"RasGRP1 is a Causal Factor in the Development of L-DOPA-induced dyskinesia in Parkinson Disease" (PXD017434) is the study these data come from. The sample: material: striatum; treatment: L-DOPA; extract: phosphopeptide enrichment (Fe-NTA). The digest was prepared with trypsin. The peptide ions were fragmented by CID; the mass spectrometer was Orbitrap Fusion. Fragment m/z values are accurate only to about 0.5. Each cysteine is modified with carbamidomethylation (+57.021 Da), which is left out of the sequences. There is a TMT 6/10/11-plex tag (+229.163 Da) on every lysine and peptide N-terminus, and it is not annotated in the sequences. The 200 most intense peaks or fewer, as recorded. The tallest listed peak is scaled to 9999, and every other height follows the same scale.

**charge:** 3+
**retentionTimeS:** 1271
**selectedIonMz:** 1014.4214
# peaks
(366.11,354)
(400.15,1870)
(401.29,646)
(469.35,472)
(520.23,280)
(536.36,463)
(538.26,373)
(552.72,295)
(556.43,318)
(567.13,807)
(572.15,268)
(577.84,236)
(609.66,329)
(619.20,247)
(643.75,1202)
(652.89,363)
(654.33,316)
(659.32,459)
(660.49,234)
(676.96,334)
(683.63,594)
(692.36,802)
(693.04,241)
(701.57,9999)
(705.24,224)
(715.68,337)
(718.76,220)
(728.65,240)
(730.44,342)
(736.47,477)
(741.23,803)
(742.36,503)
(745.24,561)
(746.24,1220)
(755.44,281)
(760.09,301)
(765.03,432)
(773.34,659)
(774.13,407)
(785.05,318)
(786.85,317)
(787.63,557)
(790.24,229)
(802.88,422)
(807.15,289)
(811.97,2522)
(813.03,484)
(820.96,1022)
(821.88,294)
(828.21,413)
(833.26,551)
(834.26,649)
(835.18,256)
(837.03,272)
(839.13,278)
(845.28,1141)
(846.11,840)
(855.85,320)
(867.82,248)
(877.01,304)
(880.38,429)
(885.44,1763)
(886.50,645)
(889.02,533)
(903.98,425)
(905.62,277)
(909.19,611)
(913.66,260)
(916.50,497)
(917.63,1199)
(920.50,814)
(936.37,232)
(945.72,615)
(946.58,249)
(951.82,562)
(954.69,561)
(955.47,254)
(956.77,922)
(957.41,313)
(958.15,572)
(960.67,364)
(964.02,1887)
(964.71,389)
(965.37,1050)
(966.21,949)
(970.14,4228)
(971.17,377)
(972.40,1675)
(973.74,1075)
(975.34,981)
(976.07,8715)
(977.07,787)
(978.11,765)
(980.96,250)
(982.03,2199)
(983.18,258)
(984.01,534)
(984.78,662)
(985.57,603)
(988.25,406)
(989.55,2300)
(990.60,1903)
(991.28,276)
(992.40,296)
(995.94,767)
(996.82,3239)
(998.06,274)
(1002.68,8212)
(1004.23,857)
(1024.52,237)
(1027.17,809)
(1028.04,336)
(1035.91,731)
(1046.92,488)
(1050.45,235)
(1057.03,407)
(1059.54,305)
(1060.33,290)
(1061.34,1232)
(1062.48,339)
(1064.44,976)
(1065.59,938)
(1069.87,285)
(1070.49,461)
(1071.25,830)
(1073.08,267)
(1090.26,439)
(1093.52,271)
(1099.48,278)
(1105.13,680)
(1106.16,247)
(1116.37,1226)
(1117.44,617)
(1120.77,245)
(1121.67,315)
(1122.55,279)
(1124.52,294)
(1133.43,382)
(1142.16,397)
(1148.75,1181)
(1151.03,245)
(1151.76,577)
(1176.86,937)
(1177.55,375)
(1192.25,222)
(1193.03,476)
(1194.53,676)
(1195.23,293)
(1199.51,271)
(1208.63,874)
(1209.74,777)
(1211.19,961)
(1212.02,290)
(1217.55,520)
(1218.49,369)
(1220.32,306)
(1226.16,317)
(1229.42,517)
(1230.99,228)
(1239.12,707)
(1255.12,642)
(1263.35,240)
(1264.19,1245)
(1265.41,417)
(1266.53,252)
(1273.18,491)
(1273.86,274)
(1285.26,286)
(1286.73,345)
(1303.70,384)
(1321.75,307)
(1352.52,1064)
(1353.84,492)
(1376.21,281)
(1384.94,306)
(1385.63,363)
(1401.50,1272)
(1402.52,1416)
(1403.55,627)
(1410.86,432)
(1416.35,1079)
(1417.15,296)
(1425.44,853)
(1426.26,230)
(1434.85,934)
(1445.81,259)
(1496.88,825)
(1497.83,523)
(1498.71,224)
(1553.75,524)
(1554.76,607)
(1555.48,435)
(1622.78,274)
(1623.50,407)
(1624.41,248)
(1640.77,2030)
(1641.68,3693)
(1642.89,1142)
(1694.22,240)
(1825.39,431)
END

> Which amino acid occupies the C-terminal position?
R, arginine.

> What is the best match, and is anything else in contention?
GGGGNSSSSGSGSGSGSGSPSTGSSGSSSS[Phospho]PGAR
Probability correct: 90%

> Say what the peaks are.
701.57: y15 2+; 811.97: b19-H2O 2+; 989.55: y23 2+; 982.03: parent-H3PO4 3+; 1640.77: b19; 400.15: y4; 885.44: y9; 972.40: y10; 1401.50: y15; 1061.34: y25 2+; 1116.37: y12; 746.24: b7; 917.63: y21 2+; 1148.75: y27 2+; 845.28: y19 2+; 1352.52: b15; 820.96: b19 2+; 1064.44: b11; 1208.63: b13; 920.50: b9; 567.13: y5; 741.23: y7; 1209.74: b13 13C; 886.50: y9 13C; 1117.44: y12 13C; 1554.76: b18 13C; 833.26: b8; 1553.75: b18; 742.36: y7 13C; 659.32: b6; 828.21: y8; 572.15: b5; 660.49: b6 13C

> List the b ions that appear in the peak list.
b5, b6, b7, b8, b9, b11, b13, b15, b18 and b19.